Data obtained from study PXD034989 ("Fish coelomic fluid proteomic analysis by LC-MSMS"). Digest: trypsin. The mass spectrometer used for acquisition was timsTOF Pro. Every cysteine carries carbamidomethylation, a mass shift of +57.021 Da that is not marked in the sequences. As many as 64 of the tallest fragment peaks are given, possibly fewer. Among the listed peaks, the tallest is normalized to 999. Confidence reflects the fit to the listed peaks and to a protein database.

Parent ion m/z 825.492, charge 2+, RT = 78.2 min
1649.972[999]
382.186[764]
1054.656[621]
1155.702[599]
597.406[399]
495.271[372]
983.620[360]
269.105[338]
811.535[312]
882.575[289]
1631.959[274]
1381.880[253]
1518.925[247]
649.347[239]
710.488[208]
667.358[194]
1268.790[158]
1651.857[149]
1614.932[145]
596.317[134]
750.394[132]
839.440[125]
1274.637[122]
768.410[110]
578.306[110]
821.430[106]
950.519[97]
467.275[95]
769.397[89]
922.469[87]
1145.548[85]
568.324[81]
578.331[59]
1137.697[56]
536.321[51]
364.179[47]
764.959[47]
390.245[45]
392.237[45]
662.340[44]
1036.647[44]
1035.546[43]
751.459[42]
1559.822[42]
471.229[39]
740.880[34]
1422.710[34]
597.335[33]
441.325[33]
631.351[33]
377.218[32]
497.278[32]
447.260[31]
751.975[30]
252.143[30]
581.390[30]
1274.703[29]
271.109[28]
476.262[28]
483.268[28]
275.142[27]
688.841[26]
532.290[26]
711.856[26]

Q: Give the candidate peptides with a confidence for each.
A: {"MHLLTATATIPLVLR": "confident, 99%"}

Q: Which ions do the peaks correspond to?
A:
ion	m/z
y5	597.406
y6	710.488
y7	811.535
y8	882.575
y9	983.620
y10	1054.656
y11	1155.702
y12	1268.790
y13	1381.880
y14	1518.925
b2	269.105
b3	382.186
b4	495.271
b5	596.317
b6	667.358
b7	768.410
b8	839.440
y10-18	1036.647
y11-18	1137.697
y14-17^2	751.459
b3-18	364.179
b5-18	578.306
b6-18	649.347
b7-18	750.394
b8-18	821.430
b9-18	922.469
b10-18	1035.546
a4	467.275
a5	568.324
precursor	1649.972

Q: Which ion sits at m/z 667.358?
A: The ion at m/z 667.358 is b6, corresponding to the first 6 residues (MHLLTA), charge 1+.